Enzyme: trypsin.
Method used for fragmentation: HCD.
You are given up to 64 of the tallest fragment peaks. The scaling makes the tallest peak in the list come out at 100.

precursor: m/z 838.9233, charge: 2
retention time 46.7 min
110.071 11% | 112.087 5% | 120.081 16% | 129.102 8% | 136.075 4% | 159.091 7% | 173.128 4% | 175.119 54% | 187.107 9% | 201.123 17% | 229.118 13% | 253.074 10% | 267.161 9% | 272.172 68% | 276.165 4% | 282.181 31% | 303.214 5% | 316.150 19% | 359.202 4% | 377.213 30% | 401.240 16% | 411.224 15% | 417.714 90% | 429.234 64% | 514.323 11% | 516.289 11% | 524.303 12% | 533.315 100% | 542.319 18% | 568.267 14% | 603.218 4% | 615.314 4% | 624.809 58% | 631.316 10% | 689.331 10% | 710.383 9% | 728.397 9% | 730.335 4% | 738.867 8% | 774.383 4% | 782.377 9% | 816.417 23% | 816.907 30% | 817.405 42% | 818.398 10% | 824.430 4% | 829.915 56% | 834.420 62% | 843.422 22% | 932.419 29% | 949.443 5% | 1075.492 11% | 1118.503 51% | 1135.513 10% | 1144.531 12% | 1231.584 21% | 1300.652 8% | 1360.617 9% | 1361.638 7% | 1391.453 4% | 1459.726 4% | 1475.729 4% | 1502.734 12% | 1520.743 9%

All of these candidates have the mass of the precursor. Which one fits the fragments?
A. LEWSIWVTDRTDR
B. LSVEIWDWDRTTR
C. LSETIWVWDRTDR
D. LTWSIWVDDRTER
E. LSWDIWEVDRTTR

Answer: B
Tally of matched b and y ions: 4 for A, 19 for B, 5 for C, 3 for D and 11 for E.

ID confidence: 99%
Explained peaks: y1 175.119, y2 276.165, y3 377.213, y4 533.315, y6 834.420, y6^2+ 417.714, y7 949.443, y8^2+ 568.267, y9^2+ 624.809, y10^2+ 689.331, y11^2+ 738.867, y12^2+ 782.377, b2 201.123, b4 429.234, b5 542.319, b6 728.397, b7 843.422, b9 1144.531, b12 1502.734, y3-H2O 359.202, y4-NH3 516.289, y5-NH3 631.316, y6-H2O 816.417, y7-NH3 932.419, y8-NH3 1118.503, y9-NH3 1231.584, y10-NH3 1360.617, b3-H2O 282.181, b4-H2O 411.224, b5-H2O 524.303, b6-H2O 710.383, a2 173.128, a4 401.240, a5 514.323, parent-H2O^2+ 829.915, int. SV 187.107, int. VE 229.118, int. SVE 316.150, int. WDWD 603.218, imm R-NH3 112.087, imm W 159.091